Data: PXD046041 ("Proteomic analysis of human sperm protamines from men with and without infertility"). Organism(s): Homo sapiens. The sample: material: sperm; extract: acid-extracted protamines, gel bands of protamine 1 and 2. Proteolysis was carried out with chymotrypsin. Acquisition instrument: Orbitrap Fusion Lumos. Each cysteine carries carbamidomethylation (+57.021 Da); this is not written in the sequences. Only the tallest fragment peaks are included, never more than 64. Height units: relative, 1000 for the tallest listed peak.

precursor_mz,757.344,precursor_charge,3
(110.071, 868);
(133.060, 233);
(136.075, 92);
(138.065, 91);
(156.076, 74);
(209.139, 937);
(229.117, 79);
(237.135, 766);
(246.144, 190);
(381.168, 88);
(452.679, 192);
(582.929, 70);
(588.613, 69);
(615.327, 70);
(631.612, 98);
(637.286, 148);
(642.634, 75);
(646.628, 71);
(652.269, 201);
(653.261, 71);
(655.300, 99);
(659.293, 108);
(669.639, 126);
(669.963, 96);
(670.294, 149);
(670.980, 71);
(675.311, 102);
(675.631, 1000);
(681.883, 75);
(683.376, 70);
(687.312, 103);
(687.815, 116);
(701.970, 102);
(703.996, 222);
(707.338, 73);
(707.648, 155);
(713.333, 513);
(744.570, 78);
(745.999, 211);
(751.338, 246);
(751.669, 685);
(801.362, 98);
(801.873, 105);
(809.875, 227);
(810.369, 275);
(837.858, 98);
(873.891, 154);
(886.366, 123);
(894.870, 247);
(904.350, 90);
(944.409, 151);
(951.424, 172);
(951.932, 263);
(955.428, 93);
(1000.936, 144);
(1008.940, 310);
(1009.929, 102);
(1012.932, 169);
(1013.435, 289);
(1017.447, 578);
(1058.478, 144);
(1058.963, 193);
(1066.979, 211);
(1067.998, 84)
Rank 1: HVDANDHDQSRKSQQYDLN, probability 0.99
Mods: none | Elemental formula: C92H140N32O36 | Theoretical neutral mass: 2269.0108 Da | Explained intensity: 57% | Backbone bonds with an ion: 9 of 18 | Protein's organism: Homo sapiens | Cleavage: one end was not made by the enzyme | Order not shown by the fragments: D3-D6, H7-D8, Q9-Q14
Fragment matches: 110.071 imm. H, 133.060 y1, 136.075 imm. Y, 209.139 a2, 229.117 y2-NH3, 237.135 b2, 246.144 y2, 452.679 b8^2, 652.269 b6, 751.338 precursor-H2O^3, 751.669 precursor-NH3^3, 801.362 b14-NH3^2, 809.875 b14^2, 810.369 b14^2 M+1, 873.891 b15^2, 904.350 b8, 951.424 y16-NH3^2, 951.932 y16-NH3^2 M+1, 955.428 b16^2, 1008.940 y17-NH3^2, 1012.932 b17^2, 1013.435 b17^2 M+1, 1017.447 y17^2, 1058.478 y18-NH3^2, 1066.979 y18^2